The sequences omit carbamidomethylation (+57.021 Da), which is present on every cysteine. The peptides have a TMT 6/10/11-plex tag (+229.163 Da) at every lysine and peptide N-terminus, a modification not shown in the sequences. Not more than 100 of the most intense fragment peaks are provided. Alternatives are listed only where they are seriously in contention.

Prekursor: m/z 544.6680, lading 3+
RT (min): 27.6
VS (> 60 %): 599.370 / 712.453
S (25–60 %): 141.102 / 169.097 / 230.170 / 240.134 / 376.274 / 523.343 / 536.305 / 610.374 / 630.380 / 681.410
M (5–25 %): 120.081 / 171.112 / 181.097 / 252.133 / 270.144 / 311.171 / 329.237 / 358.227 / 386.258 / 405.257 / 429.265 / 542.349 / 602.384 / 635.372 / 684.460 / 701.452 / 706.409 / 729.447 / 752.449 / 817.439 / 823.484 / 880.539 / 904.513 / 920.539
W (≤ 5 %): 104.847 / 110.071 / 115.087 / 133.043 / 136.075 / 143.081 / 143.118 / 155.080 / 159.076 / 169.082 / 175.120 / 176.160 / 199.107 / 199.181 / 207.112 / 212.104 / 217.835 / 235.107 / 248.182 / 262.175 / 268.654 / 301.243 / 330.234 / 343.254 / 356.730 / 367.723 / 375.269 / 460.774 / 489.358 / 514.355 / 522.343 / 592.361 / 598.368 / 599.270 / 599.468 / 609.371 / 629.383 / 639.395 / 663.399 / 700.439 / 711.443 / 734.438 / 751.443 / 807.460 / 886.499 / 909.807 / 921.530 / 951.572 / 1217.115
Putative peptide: QALGIPAAASFK [confident]
Molecular formula: C70[13C]8H128N16[15N]2O19 | Mass error: +0.6 ppm | Share of listed intensity explained: 71% | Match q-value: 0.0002 | Observed mass: 1630.982 Da | Stretches of unproven order: none
Fragment ions:
- 376.27: y1
- 523.34: y2
- 262.18: y2 2+
- 610.37: y3
- 681.41: y4
- 752.45: y5
- 823.48: y6
- 920.54: y7
- 460.77: y7 2+
- 358.23: b1
- 429.27: b2
- 542.35: b3
- 599.37: b4
- 712.45: b5
- 880.54: b7
- 951.57: b8
- 592.36: y3-H2O
- 663.40: y4-H2O
- 734.44: y5-H2O
- 367.72: y5-H2O 2+
- 330.23: a1
- 514.36: a3
- 684.46: a5
- 115.09: internal AA-CO
- 141.10: internal PA-CO
- 143.08: internal AA
- 143.12: internal LG-CO
- 159.08: internal AS
- 169.10: internal PA
- 171.11: internal LG
- 207.11: internal SF-CO
- 235.11: internal SF
- 240.13: internal PAA
- 311.17: internal PAAA
- 120.08: Imm-F
- 230.17: whole tag

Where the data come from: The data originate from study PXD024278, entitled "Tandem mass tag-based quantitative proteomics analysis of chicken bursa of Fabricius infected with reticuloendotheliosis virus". Source species: Gallus gallus. Experimental condition: strain: specific-pathogen-free chicken; material: bursa of Fabricius; fraction: 5. Proteins were proteolysed with trypsin. Mass spectrometer: Q Exactive Plus. Fragmentation method: HCD.